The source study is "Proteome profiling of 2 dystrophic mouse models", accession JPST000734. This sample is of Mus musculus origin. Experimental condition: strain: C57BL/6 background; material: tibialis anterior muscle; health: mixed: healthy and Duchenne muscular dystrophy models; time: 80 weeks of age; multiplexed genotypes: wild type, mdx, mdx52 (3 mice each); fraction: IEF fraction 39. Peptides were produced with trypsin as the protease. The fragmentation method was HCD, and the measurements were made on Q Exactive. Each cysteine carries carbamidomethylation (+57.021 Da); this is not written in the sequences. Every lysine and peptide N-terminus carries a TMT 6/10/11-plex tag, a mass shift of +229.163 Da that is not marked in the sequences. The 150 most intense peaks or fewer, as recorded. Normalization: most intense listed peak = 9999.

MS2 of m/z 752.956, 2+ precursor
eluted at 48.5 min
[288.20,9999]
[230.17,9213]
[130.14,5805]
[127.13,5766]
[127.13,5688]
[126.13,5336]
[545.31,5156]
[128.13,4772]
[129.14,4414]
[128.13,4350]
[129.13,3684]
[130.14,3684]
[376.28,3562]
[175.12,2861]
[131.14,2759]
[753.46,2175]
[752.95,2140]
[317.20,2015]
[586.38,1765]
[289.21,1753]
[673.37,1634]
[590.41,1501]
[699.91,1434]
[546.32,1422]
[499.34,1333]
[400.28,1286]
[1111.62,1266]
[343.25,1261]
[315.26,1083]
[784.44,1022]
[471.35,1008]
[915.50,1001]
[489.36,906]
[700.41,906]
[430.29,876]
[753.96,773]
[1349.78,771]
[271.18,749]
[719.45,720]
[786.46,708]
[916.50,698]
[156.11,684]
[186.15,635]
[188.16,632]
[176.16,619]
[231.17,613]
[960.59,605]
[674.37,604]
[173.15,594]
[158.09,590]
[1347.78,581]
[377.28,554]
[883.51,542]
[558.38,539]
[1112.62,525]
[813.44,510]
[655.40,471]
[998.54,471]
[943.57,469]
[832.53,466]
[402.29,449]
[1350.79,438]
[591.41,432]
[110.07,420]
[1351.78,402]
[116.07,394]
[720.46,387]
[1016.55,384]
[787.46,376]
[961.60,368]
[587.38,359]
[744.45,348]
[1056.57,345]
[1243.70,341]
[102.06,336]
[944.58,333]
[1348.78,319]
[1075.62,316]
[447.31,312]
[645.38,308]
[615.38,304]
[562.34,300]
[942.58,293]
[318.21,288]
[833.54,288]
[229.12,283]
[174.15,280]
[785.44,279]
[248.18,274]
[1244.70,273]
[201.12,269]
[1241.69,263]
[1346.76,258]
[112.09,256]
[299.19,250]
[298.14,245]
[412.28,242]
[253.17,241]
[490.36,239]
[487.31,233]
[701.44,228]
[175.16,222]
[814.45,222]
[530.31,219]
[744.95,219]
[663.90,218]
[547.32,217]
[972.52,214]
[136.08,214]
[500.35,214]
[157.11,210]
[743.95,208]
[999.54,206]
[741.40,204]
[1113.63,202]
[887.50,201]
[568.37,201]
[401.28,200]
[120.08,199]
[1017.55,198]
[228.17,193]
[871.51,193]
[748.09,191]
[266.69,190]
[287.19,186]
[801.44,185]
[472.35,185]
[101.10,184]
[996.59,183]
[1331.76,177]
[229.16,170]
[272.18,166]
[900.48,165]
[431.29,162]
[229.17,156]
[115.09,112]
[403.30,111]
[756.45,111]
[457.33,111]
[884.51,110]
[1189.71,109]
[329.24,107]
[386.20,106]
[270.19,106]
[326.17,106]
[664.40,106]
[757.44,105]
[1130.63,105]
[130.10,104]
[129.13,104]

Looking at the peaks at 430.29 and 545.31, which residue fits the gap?
It works out to 115.02, which fits aspartate (D) (residue mass 115.03).

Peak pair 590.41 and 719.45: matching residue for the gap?
A difference of 129.04 is observed; it matches glutamate (E), residue mass 129.04.

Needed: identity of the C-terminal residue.
Lysine (K)

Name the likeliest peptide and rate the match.
- SLDQLETLK	0.99

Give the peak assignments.
376.28 y1
489.36 y2
590.41 y3
719.45 y4
832.53 y5
960.59 y6
1075.62 y7
317.20 b1
430.29 b2
545.31 b3
673.37 b4
786.46 b5
915.50 b6
1016.55 b7
471.35 y2-H2O
701.44 y4-H2O
942.58 y6-H2O
943.57 y6-NH3
412.28 b2-H2O
998.54 b7-H2O
1111.62 b8-H2O
402.29 a2
645.38 a4
887.50 a6
743.95 parent-H2O++
744.45 parent-NH3++
752.95 parent++
102.06 imm E
230.17 cleaved tag
126.13 reporter ion
127.13 reporter ion
127.13 reporter ion
128.13 reporter ion
128.13 reporter ion
129.13 reporter ion
129.13 reporter ion
129.14 reporter ion
130.14 reporter ion
130.14 reporter ion
131.14 reporter ion
231.17 cleaved tag isotope
318.21 b1 isotope
377.28 y1 isotope
403.30 a2 isotope
431.29 b2 isotope
472.35 y2-H2O isotope
490.36 y2 isotope
546.32 b3 isotope
547.32 b3 2nd isotope
591.41 y3 isotope
674.37 b4 isotope
720.46 y4 isotope
744.95 parent-NH3++ isotope
753.46 parent++ isotope
753.96 parent++ 2nd isotope
787.46 b5 isotope
833.54 y5 isotope
916.50 b6 isotope
944.58 y6-NH3 isotope
961.60 y6 isotope
999.54 b7-H2O isotope
1017.55 b7 isotope
1112.62 b8-H2O isotope
1113.63 b8-H2O 2nd isotope